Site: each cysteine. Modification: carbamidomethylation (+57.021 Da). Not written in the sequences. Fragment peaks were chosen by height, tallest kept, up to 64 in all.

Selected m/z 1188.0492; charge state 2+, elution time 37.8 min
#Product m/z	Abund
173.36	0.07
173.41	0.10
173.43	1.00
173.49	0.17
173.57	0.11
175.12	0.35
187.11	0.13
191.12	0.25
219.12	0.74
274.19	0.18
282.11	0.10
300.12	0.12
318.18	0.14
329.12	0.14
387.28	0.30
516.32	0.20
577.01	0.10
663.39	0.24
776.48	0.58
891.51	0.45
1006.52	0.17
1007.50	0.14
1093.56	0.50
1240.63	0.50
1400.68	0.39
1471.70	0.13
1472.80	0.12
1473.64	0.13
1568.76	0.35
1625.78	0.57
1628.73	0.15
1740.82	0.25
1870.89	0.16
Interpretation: FAVSTEDGPACFSDDLFEIVR
Match confidence: 99%
Alternatives: n/a
Molecular formula: C105H155N25O36S
Precursor mass error: +2.2 ppm
Protein match: Polysaccharide deacetylase (HMPREF0397_0556, D5RBH1)
Position in protein: 294-314
Protein's organism: Fusobacterium nucleatum
Ion assignments: 175.12 y1, 274.19 y2, 387.28 y3, 516.32 y4, 663.39 y5, 776.48 y6, 891.51 y7, 1006.52 y8, 1093.56 y9, 1240.63 y10, 1400.68 y11, 1471.70 y12, 1568.76 y13, 1625.78 y14, 1740.82 y15, 219.12 b2, 318.18 b3, 191.12 a2, 187.11 internal VS

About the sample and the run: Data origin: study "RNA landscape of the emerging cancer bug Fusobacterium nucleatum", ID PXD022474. The sample was prepared from Fusobacterium nucleatum subsp. nucleatum ATCC 23726. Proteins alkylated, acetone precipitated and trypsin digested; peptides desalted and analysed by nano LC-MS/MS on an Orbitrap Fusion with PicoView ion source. Recorded for this sample: strain: ATCC 23726. Cleaved with trypsin. The spectra come from Orbitrap Fusion, and fragmentation was by HCD.